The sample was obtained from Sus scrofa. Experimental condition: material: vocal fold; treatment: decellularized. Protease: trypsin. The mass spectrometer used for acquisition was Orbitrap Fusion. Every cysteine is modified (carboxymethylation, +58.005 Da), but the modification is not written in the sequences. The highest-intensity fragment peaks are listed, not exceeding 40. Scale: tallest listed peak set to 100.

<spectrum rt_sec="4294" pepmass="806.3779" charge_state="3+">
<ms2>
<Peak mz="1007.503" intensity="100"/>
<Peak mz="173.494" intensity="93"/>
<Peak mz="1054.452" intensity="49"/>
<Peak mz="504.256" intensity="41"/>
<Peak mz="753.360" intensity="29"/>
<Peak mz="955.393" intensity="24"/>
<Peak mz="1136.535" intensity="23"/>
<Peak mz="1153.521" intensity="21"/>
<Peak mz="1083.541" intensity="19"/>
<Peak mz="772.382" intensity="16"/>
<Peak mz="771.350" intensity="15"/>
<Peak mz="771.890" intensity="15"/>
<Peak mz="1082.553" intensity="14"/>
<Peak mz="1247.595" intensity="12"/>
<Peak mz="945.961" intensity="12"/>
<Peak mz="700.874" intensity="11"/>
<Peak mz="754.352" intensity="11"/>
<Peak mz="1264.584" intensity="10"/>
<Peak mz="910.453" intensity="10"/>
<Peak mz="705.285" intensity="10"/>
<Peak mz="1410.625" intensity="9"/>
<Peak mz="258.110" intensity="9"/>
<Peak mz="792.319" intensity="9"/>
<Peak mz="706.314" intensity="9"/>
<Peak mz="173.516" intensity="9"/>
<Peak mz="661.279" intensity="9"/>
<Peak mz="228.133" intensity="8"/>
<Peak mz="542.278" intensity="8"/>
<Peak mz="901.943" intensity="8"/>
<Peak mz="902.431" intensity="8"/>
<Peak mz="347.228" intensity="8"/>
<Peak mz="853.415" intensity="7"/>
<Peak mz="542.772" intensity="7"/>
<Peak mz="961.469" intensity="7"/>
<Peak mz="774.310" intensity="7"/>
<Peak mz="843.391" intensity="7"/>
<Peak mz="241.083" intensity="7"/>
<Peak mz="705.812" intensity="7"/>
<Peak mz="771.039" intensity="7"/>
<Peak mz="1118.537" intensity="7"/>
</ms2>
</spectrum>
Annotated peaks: {"347.228": "y3", "853.415": "y7", "910.453": "y8", "1007.503": "y9", "504.256": "y9^2", "1136.535": "y10", "1264.584": "y11", "705.285": "b7", "792.319": "b8", "955.393": "b9", "1054.452": "b10", "1153.521": "b11", "1410.625": "b13", "705.812": "b13^2", "754.352": "b14^2", "1118.537": "y10-H2O", "1247.595": "y11-NH3", "774.310": "b8-H2O", "228.133": "int. VQ", "258.110": "int. QE", "661.279": "int. PGDYEV", "706.314": "b13^2+i"}
Assignment: KDGSCGVSYVVQEPGDYEVSIK, 0.90
Modified residues: only the fixed ones
Calculated mass: 2416.1104 Da
Share of listed intensity explained: 58%
Residues the ladder does not order: K1-V7, D16-V19, S20-K22